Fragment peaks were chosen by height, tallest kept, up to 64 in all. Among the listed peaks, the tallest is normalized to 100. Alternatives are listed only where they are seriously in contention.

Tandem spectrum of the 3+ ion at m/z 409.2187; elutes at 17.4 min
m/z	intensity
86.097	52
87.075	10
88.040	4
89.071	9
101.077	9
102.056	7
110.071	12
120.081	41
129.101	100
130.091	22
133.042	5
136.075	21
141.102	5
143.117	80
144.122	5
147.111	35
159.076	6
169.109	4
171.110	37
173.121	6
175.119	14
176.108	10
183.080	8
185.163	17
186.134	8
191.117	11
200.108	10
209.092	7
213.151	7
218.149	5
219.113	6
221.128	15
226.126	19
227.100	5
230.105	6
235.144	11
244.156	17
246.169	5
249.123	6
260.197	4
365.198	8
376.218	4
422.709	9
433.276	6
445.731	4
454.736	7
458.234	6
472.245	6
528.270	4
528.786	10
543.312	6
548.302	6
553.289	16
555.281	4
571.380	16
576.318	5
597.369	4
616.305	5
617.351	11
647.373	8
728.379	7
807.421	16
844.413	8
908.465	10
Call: VAFTGSTETGKK
How sure: 0.90
Modifications: none | Elemental formula: C53H88N14O19 | Error: -0.6 ppm | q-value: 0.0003 | Stretches of unproven order: V1-A2, G5-E8, T9-K11
Explained peaks: 147.111 y1, 433.276 y4, 807.421 y8, 908.465 y9, 454.736 y9 2+, 528.270 y10 2+, 171.110 b2, 129.101 y1-H2O, 445.731 y9-H2O 2+, 555.281 y11-NH3 2+, 458.234 b5-H2O, 143.117 a2, 102.056 imm E, 120.081 imm F, 144.122 a2 M+1

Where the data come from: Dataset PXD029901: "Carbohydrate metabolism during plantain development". Source organism: Musa AAB Group. Experimental condition: material: fruit pulp; extract: phenol extraction, ammonium acetate precipitation, tryptic digest. Proteolysis: trypsin. Note that the instrument was Q Exactive.